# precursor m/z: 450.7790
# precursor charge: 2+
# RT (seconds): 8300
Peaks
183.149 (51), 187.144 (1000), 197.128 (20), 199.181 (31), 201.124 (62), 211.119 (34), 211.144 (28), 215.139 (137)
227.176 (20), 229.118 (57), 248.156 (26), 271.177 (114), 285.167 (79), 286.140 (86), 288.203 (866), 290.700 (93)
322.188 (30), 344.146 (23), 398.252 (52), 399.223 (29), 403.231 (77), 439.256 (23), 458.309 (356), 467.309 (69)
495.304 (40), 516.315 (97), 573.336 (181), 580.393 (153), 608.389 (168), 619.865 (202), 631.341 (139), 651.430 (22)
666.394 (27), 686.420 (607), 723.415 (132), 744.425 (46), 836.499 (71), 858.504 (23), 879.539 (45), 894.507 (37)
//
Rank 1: TILDGLLR (almost certain, 99%)
Molecular formula: C40H73N11O12 | Calculated monoisotopic mass: 899.5440 Da | Intensity explained: 67% | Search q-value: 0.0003 | Stretches of unproven order: T1-I2, G5-L6, L7-R8
Peak assignments:
ion	m/z
a2+	187.144
b2-H2O+	197.128
int IL-CO	199.181
int LD-CO	201.124
b2+	215.139
int IL	227.176
int LD	229.118
y2-NH3+	271.177
int LDG	286.140
y2+	288.203
int ILDG	399.223
y4+	458.309
y5+	573.336
y6+	686.420
Probably mixed in: LGARPILDLDLR/3 at m/z 451.27, with b4+ 398.252, y3+ 403.231, b5+ 495.304, y4+ 516.315, b6+ 608.389, y5+ 631.341, y6+ 744.425, b8+ 836.499

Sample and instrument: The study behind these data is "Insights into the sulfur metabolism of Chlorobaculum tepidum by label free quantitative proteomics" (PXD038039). Source species: Chlorobaculum tepidum TLS. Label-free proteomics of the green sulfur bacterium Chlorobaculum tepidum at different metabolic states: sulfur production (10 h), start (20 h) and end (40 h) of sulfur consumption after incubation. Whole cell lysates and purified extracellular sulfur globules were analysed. Sample details: material: whole cell lysate; time: 40 hours post incubation. The peptides come from proteins digested with trypsin. The experiment used HCD for fragmentation.